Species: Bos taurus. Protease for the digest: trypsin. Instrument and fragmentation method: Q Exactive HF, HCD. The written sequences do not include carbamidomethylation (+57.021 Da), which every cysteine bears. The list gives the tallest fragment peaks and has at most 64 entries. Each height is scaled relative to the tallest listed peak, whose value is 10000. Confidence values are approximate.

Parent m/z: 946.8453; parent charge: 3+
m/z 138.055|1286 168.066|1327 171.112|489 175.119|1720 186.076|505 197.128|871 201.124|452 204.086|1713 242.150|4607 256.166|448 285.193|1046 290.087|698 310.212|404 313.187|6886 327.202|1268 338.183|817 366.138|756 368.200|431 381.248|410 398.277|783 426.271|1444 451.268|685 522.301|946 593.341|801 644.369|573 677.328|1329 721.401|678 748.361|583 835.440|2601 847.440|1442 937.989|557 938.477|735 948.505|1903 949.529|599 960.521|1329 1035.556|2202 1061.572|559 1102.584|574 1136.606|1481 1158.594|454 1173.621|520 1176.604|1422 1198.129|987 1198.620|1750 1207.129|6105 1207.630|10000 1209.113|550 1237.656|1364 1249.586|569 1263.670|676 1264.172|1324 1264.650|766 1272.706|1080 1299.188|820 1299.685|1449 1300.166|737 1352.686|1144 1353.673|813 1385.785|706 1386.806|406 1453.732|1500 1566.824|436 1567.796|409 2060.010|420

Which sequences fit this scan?
AAVAIPNRPPDAVLTDTTSLNQAALYR
Conf.: 0.99

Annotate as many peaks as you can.
171.11 int. AV; 175.12 y1; 201.12 int. SL; 242.15 b3; 256.17 int. AAL; 285.19 a4; 313.19 b4; 338.18 y2; 381.25 int. VAIP; 398.28 a5; 426.27 b5; 451.27 y3; 522.30 y4; 593.34 y5; 721.40 y6; 835.44 y7; 1035.56 y9; 1136.61 y10; 1158.59 y21++; 1198.13 y22-H2O++; 1198.62 y22-NH3++; 1207.13 y22++; 1207.63 y22++ isotope; 1237.66 y11; 1263.67 y23++; 1264.17 y23++ isotope; 1272.71 b13; 1299.19 y24++; 1299.69 y24++ isotope; 1352.69 y12; 1385.79 b14; 1453.73 y13; 1566.82 y14